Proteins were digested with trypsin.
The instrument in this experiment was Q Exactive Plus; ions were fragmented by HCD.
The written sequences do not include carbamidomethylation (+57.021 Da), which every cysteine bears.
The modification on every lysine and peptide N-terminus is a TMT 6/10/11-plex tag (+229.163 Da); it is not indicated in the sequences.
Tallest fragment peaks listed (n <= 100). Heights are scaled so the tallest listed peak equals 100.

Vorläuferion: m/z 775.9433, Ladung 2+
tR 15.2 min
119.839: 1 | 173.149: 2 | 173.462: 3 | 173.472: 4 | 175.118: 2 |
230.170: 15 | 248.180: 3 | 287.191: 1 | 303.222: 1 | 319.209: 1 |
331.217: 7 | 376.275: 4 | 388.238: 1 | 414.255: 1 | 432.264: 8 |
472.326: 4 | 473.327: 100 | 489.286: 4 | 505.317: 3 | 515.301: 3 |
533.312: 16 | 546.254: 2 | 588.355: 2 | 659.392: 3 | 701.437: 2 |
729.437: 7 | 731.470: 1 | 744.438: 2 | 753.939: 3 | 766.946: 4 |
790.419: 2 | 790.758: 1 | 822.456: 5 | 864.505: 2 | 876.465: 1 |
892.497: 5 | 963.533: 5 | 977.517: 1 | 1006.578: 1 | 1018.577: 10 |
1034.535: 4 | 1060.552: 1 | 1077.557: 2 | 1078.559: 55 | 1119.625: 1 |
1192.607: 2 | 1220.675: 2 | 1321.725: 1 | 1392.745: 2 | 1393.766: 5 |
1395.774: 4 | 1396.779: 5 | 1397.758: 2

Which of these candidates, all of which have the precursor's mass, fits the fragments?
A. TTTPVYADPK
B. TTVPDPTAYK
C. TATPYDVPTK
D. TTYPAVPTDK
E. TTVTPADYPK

Best fit: A
Matched b and y ions by option: 15 for A, 5 for B, 4 for C, 5 for D and 9 for E.

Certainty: 0.99
Ion assignments:
376.275 → y1
473.327 → y2
588.355 → y3
659.392 → y4
822.456 → y5
1018.577 → y7
1119.625 → y8
1220.675 → y9
331.217 → b1
432.264 → b2
533.312 → b3
729.437 → b5
892.497 → b6
963.533 → b7
1078.559 → b8
414.255 → b2-18
515.301 → b3-18
1060.552 → b8-18
303.222 → a1
505.317 → a3
701.437 → a5
864.505 → a6
546.254 → internal PVYAD
230.170 → whole tag